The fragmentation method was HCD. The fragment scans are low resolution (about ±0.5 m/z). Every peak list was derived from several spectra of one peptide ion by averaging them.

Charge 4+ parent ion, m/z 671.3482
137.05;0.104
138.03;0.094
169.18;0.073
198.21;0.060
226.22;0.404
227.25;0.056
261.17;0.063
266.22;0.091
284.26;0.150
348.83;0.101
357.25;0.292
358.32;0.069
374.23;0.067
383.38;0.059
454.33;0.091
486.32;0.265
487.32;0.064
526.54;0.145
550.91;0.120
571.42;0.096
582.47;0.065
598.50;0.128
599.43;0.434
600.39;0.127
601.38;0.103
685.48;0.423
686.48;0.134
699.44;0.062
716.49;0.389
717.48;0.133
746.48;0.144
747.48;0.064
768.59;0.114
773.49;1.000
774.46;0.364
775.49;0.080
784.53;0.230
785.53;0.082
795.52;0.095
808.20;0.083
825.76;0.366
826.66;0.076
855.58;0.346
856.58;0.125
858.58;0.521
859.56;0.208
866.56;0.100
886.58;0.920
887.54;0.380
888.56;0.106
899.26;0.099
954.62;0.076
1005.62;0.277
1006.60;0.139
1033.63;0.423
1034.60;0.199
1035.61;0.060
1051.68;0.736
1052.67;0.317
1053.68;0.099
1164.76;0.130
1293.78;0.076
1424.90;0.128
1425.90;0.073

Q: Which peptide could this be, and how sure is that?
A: RAEPFDGIFPQMELPVAVSSQVHK, probability 99%

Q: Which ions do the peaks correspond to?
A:
- 773.49: b7
- 886.58: b8
- 1051.68: y10
- 858.58: a8
- 685.48: y6
- 1033.63: b9
- 716.49: b6
- 887.54: b8 iso1
- 825.76: y15 2+
- 774.46: b7 iso1
- 855.58: y8
- 1052.67: y10 iso1
- 357.25: b3
- 1005.62: a9
- 784.53: y7
- 1034.60: b9 iso1
- 284.26: y2
- 526.54: y10 2+
- 686.48: y6 iso1
- 717.48: b6 iso1
- 1164.76: y11
- 598.50: y5
- 1424.90: y13
- 856.58: y8 iso1
- 550.91: y15 3+
- 899.26: y16 2+
- 266.22: y2-H2O
- 454.33: b4
- 785.53: y7 iso1
- 954.62: y9
- 1293.78: y12
- 1425.90: y13 iso1
- 358.32: b3 iso1
- 699.44: b6-NH3
- 383.38: y3

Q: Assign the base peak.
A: The ion b7 gives the peak at m/z 773.49; it corresponds to the first 7 residues (RAEPFDG), charge 1+.